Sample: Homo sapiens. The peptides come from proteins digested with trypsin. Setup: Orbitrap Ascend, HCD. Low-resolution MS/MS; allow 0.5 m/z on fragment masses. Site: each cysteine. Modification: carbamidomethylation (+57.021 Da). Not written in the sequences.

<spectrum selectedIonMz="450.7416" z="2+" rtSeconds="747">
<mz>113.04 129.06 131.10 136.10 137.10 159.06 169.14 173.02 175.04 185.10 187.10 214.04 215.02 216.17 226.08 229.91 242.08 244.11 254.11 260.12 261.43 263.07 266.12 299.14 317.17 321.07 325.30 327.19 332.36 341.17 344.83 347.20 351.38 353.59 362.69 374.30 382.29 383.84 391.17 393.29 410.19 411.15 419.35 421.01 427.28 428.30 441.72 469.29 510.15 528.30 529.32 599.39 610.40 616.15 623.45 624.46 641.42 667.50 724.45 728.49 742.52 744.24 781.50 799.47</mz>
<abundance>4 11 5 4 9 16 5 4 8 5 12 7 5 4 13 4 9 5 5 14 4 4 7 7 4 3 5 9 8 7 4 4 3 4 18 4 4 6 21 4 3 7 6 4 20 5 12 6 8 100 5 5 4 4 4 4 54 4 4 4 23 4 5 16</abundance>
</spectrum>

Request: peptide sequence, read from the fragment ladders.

The precursor, m/z 450.7416 with charge state 2+, has neutral mass 899.469 Da.

y series from the C-terminal end, starting value H2O + H+ (19.018):
y? 185.10: +166.08 = residues not identified by this step
y? 299.14: +114.04 = N
y? 427.28: +128.14 = K/Q
y? 528.30: +101.02 = T
y? 641.42: +113.12 = L/I
y? 742.52: +101.10 = T
y? 799.47: +56.95 = G
How far from the last y ion to MH+? 101.01 = T

b ions in order from the N-terminus, measured from a proton (1.007):
b2 159.06: +158.05 = a gap consistent with A + S, or G + T
b3 260.12: +101.06 = T

These steps get as far as TGTLT(K/Q)N<gap 166.08>, leaving the gaps open. Any L could be I.

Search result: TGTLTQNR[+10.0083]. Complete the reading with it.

The gap of 166.08 is R[+10.0083], calculated 166.109.
Total: 899.470 Da calculated, 899.469 Da from the precursor.

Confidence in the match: 99%
Assignments:
a2: 131.10
b2: 159.06
y1: 185.10
b3-18: 242.08
b3: 260.12
y2: 299.14
y6-18(2+): 362.69
y3-17: 410.19
y3: 427.28
y3 isotope: 428.30
precursor-18(2+): 441.72
y4: 528.30
y4 isotope: 529.32
y5-18: 623.45
y5: 641.42
y6-18: 724.45
y6: 742.52
y7-18: 781.50
y7: 799.47